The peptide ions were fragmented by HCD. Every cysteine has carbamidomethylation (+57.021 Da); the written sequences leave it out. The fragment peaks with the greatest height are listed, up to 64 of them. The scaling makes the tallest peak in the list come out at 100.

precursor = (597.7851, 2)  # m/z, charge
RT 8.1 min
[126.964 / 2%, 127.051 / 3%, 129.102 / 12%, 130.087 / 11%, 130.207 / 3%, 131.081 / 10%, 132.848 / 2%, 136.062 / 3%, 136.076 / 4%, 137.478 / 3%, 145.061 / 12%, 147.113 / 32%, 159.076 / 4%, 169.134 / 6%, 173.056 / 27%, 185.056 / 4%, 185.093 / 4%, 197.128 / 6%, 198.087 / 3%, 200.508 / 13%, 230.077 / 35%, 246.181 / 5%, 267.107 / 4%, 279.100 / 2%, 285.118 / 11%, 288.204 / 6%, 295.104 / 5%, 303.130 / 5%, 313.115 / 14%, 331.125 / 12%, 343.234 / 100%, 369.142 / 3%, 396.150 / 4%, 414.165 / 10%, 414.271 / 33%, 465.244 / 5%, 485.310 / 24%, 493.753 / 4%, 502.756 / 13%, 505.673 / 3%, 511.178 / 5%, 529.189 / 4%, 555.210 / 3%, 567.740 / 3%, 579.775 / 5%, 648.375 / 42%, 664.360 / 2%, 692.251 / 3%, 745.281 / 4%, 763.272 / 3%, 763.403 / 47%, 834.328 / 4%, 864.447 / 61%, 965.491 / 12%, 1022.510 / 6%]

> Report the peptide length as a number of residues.
The peptide is 12 residues long.

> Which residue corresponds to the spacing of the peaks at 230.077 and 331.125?
Gap 101.048: threonine (T), residue mass 101.048.

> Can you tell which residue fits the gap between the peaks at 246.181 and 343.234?
The gap equals 97.053 and corresponds to proline (P), which has a residue mass of 97.053.

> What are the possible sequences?
DGGTTDYAAPVK (confidence 0.99)

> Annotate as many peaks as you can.
129.10  y1-H2O+
130.09  y1-NH3+
131.08  internal GT-CO
136.08  immonium Y
145.06  a2+
147.11  y1+
159.08  internal GT
169.13  internal PV-CO
173.06  b2+
197.13  internal PV
230.08  b3+
246.18  y2+
279.10  internal DY
303.13  a4+
313.12  b4-H2O+
331.13  b4+
343.23  y3+
414.17  b5-H2O+
414.27  y4+
485.31  y5+
502.76  y10-H2O++
529.19  b6-H2O+
648.38  y6+
692.25  b7-H2O+
763.40  y7+
834.33  b9-H2O+
864.45  y8+
965.49  y9+
1022.51  y10+